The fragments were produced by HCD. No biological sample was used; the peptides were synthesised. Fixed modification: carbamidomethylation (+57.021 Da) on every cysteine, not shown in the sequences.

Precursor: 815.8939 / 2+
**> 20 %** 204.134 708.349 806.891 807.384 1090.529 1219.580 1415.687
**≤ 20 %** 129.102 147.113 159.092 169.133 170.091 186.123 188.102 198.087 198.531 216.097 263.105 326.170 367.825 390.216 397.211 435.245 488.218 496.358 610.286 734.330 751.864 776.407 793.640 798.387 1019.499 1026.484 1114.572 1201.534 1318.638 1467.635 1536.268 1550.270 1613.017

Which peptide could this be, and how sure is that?
1) QSPVEAQDRETWGK (confident)

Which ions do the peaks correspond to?
m/z 147.113: y1
m/z 204.134: y2
m/z 390.216: y3
m/z 776.407: y6
m/z 1019.499: y8
m/z 1090.529: y9
m/z 1219.580: y10
m/z 610.286: y10(2+)
m/z 1318.638: y11
m/z 1415.687: y12
m/z 708.349: y12(2+)
m/z 751.864: y13(2+)
m/z 216.097: b2
m/z 129.102: y1-18
m/z 186.123: y2-18
m/z 198.087: b2-18
m/z 1467.635: b13-17
m/z 734.330: b13-17(2+)
m/z 188.102: a2
m/z 806.891: parent-18(2+)
m/z 807.384: parent-17(2+)
m/z 326.170: internal-PVE
m/z 397.211: internal-PVEA
m/z 159.092: W immonium

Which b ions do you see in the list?
b2.

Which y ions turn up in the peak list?
y1, y2, y3, y6, y8, y9, y10, y11, y12 and y13.